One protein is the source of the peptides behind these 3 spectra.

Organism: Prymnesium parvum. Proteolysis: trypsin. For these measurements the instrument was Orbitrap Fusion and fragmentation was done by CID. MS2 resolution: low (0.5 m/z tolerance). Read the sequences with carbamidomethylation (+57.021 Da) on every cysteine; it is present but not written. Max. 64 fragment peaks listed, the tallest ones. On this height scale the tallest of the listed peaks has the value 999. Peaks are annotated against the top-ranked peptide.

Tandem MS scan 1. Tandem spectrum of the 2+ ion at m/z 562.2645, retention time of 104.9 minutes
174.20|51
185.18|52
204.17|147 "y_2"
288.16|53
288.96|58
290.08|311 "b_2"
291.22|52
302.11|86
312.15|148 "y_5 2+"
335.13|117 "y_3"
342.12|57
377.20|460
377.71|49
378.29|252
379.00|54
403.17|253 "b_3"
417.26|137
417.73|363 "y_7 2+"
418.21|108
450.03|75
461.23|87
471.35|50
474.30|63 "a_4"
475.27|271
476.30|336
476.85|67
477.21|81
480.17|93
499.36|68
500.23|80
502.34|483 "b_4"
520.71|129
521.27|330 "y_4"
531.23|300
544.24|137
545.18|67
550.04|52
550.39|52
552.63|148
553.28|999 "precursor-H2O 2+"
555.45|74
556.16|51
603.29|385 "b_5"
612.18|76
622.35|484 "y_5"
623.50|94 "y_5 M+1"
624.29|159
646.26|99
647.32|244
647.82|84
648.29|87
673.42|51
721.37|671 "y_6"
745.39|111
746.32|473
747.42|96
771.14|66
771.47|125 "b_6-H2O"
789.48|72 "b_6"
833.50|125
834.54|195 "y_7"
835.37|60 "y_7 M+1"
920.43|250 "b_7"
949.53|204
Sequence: [Formyl]-TCIVTWMGK
ID confidence: highly likely

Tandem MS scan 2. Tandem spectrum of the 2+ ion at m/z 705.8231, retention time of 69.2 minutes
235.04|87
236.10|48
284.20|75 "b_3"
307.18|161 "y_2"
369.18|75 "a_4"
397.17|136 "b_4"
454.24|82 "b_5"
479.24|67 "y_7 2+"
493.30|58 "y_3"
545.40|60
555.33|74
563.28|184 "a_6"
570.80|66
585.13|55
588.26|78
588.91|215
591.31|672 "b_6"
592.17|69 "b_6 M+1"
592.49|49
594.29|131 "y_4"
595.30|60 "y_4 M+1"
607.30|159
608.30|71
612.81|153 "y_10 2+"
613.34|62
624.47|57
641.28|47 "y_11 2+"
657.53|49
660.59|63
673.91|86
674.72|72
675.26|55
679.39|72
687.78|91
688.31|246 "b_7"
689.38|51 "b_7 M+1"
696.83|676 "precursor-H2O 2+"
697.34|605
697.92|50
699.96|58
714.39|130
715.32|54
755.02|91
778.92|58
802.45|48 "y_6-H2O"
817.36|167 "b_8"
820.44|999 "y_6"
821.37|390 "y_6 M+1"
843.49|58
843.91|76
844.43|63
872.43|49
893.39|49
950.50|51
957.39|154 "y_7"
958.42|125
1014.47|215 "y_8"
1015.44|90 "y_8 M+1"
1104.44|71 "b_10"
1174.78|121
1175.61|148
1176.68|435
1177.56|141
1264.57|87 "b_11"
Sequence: [Formyl]-TGPLGHPETWCK
ID confidence: highly likely

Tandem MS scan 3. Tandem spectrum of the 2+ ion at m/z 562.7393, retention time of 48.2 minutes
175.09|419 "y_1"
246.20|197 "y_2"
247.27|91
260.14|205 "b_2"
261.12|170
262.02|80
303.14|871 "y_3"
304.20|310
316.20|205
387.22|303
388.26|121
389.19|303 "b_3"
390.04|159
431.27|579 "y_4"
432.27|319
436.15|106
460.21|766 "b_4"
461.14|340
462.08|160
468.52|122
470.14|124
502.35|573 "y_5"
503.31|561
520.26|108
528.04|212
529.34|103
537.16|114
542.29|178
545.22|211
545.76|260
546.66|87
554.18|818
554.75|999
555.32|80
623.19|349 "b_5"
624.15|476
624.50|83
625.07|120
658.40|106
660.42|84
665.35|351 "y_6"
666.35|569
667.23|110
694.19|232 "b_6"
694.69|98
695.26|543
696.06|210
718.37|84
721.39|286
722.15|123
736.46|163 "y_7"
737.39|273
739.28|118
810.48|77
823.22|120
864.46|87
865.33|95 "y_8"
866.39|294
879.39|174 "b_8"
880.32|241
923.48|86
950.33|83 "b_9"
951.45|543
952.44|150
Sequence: [Formyl]-CAEAYAQGAR
ID confidence: highly likely

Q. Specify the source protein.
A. fructose-bisphosphate aldolase (AB1Y20_017193, A0AB34IAX9).

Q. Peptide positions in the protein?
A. TGPLGHPETWCK (128-139), CAEAYAQGAR (148-157), TCIVTWMGK (326-334).

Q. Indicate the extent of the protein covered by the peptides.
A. Sequence coverage: 31/381 residues, 8%.